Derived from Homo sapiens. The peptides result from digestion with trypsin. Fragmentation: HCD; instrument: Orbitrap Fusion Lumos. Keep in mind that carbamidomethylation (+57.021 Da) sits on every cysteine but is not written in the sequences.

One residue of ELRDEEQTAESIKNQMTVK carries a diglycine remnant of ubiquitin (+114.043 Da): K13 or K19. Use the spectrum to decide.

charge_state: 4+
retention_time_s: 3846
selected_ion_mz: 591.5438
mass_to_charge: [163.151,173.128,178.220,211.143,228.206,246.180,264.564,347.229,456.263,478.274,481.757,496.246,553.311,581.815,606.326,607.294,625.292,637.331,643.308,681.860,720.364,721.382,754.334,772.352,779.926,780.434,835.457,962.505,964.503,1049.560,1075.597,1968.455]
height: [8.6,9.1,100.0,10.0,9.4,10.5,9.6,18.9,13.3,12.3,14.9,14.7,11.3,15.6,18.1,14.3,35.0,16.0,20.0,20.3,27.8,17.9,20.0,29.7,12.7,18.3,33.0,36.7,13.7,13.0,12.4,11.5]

y3 at 347.229, y4 at 478.274 and y5 at 606.326 can be matched with the modification on K13, but not with it on K19. ELRDEEQTAESIK[+114.0429]NQMTVK, with K13 as the site.

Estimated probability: 99%
Matched peaks:
246.180	y2
347.229	y3
478.274	y4
481.757	y7(2+)
496.246	b4-H2O
581.815	y9(2+)
606.326	y5
625.292	b5-H2O
637.331	y10-H2O(2+)
643.308	b5
681.860	y11(2+)
720.364	y6
754.334	b6-H2O
772.352	b6
962.505	y7
1075.597	y8